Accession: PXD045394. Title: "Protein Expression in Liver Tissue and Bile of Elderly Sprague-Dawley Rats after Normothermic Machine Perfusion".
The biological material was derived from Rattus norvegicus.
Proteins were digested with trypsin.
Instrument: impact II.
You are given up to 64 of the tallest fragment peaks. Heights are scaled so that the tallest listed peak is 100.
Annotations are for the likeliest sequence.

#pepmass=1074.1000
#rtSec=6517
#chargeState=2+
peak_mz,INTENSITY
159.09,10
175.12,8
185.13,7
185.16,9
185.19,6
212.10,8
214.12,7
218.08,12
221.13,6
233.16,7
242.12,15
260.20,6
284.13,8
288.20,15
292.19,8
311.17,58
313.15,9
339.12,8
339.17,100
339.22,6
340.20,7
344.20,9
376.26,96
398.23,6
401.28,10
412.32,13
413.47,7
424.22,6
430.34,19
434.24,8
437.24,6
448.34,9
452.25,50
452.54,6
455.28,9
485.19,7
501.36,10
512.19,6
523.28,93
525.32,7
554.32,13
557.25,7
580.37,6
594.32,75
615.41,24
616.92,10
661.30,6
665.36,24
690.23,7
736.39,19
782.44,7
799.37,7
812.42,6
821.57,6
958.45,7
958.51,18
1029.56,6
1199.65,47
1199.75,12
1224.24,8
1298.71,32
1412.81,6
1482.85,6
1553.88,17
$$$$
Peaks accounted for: 339.17 [b4], 523.28 [b6], 594.32 [b7], 311.17 [a4], 452.25 [b5], 1199.65 [y11], 1298.71 [y12], 665.36 [b8], 736.39 [b9], 958.51 [y8], 1553.88 [y15], 288.20 [y2], 401.28 [y3], 455.28 [EVLL internal], 434.24 [b5-H2O], 212.10 [a3], 175.12 [y1], 185.13 [LA internal], 1482.85 [y14], 1029.56 [y9]
Best candidate: [Gln->pyro-Glu]-QAGVLAAAALVGLAEAEEVLLR
Confidence: 0.99
Molecular formula: C96H163N25O30
Theoretical neutral mass: 2146.1998 Da
Matched intensity: 57%
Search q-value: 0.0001
Organism: Rattus norvegicus
Measured neutral mass: 2146.185 Da